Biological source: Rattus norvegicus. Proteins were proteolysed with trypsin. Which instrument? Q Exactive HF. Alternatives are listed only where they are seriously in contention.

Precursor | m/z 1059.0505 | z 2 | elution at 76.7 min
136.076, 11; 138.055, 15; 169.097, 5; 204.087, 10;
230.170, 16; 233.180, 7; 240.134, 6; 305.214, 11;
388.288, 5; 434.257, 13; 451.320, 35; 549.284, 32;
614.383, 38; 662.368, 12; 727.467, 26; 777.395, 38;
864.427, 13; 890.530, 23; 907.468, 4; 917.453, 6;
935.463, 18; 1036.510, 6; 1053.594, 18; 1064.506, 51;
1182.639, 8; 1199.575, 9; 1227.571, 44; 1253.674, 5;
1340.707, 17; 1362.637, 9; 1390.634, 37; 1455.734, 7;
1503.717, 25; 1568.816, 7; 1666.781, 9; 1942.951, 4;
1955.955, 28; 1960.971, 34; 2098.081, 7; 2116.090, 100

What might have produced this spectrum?
(tmtpro)-EDIDSAEYYLYK(tmtpro) (confident, 99%)

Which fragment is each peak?
y1 451.320, y2 614.383, y3 727.467, y4 890.530, y5 1053.594, y6 1182.639, y7 1253.674, y8 1340.707, y9 1455.734, y10 1568.816, b1 434.257, b2 549.284, b3 662.368, b4 777.395, b5 864.427, b6 935.463, b7 1064.506, b8 1227.571, b9 1390.634, b10 1503.717, b11 1666.781, b6-H2O 917.453, a6 907.468, a7 1036.510, a8 1199.575, a9 1362.637, imm(Y) 136.076, intact tag 305.214

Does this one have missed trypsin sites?
None were missed.